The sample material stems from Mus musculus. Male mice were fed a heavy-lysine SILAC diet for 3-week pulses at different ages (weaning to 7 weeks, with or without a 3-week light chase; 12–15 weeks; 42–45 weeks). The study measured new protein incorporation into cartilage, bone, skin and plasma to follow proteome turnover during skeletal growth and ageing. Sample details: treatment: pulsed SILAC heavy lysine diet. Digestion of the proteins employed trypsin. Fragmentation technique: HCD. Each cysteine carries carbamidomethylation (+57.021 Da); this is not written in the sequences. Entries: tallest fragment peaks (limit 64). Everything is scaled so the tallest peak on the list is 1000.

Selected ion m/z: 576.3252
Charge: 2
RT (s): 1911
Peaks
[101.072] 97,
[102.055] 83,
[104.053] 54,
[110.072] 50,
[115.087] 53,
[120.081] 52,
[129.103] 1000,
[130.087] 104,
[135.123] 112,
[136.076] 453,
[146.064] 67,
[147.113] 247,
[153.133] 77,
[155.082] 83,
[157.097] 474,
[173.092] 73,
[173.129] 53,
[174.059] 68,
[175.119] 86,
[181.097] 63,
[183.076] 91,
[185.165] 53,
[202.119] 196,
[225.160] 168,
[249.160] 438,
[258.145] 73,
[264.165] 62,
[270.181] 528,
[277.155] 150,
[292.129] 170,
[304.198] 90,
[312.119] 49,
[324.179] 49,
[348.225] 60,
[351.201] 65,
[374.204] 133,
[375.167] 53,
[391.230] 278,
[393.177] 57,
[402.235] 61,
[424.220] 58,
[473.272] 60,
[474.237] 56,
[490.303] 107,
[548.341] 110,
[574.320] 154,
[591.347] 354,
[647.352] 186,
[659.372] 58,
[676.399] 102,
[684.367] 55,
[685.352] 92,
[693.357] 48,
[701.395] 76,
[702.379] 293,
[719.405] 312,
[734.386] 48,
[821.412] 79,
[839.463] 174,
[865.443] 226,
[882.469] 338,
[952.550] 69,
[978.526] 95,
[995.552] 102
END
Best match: GVLYQTVSR[+0.9840]K, high, 90%
Mods: citrullination on R9
Formula: C51H86N14O16
Calculated monoisotopic mass: 1150.6346 Da
Mass error: +1.1 ppm
Matched intensity: 68%
Bond coverage: 8 of 9
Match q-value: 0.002
Measured neutral mass: 1150.636 Da
Peaks accounted for: a2 129.10 | b3 270.18 | b2 157.10 | imm(Y) 136.08 | internal LY-CO 249.16 | y5 591.35 | y7 882.47 | y6 719.41 | y6-NH3 702.38 | y3 391.23 | y1 147.11 | y7-NH3 865.44 | internal YQ 292.13 | y5-NH3 574.32 | internal LY 277.16 | y3-NH3 374.20 | y4 490.30 | y1-NH3 130.09 | y8 995.55 | imm(Q) 101.07 | y8-NH3 978.53 | y2 304.20 | y6-H2O 701.40 | y6-H2O++ 351.20 | y4-NH3 473.27 | internal YQT 393.18 | internal YQT-H2O 375.17